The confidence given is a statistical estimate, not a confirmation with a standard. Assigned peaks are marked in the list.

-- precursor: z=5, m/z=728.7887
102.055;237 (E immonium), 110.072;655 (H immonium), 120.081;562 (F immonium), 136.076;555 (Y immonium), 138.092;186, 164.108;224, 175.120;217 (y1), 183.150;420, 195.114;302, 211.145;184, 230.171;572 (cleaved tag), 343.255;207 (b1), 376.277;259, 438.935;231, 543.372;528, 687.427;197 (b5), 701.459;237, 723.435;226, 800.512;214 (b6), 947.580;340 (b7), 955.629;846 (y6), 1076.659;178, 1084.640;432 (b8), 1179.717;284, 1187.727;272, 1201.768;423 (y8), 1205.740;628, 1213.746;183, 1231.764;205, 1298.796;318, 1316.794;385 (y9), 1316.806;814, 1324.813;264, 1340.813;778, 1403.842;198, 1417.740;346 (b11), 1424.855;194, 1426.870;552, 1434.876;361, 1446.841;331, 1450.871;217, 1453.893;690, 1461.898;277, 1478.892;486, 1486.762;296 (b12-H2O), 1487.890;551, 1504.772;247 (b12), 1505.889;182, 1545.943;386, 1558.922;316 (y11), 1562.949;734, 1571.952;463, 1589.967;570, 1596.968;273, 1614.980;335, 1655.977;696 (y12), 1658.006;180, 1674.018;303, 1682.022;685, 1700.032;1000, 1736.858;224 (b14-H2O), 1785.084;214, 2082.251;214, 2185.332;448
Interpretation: (+229.16)-IGTVSIFHMSDSYSETPLEDFVPQK(+229.16)VVR, probability 99%
Elemental formula: C159[13C]8H261N37[15N]2O49S
Monoisotopic mass: 3638.9060 Da
Precursor error: +0.3 ppm
Bond coverage: 13 of 27
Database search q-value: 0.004
Taxon: Homo sapiens
Observed mass: 3638.907 Da

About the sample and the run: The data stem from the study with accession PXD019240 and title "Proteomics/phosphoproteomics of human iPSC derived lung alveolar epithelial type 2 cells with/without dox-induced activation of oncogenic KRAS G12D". The specimen is from Homo sapiens. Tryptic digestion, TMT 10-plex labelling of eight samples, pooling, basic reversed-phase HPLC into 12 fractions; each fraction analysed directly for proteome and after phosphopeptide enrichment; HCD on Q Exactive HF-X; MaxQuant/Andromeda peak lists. Recorded for this sample: strain: iPSC line with NKX2-1 GFP and SFTPC tdTomato reporters; material: iPSC-derived alveolar epithelial type 2 cells; genotype: doxycycline-inducible KRAS G12D in AAVS1; extract: whole proteome; tmt mix: doxycycline vs vehicle. Cleaved with trypsin. Note that the instrument was Q Exactive HF-X. These are deconvoluted peaks, so an ion of higher charge, the precursor included, can appear at its 1+ m/z.